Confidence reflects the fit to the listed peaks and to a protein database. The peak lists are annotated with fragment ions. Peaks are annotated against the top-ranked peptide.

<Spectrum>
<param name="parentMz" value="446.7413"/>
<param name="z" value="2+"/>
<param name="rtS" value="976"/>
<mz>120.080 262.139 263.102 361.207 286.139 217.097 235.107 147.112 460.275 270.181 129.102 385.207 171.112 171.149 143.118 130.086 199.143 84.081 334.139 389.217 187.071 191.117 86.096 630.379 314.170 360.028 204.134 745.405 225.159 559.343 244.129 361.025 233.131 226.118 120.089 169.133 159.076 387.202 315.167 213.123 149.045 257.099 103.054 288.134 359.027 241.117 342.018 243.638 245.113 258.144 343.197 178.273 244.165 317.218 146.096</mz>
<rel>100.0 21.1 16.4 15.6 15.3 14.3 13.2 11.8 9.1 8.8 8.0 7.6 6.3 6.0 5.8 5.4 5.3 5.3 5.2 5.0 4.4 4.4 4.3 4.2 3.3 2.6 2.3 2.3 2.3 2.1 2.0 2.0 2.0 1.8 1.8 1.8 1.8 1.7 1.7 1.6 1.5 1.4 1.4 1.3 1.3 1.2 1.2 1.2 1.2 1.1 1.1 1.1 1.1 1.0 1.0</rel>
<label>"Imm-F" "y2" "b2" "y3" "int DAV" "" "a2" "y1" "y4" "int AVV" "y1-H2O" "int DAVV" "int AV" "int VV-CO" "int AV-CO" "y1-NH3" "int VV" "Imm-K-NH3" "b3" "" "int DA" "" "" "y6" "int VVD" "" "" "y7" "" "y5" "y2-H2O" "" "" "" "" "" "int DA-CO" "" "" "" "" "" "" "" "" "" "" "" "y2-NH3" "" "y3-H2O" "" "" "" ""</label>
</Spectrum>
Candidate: FDAVVVDK
Conf.: high, 99%
Formula: C41H65N9O13; Theoretical neutral mass: 891.4702 Da; Matched intensity: 81%; Backbone bonds with an ion: 7 of 7; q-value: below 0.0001; Cleavage: one end was not made by the enzyme; Residues whose order the peaks leave open: none

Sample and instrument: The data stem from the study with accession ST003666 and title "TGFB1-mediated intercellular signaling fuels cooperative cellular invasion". The sample was sourced from Homo sapiens. Conditions of this sample: material: conditioned medium; strain: follower subpopulation. For digestion, trypsin was used. Precursors were fragmented using HCD; instrument: Thermo Orbitrap Fusion Lumos Tribrid.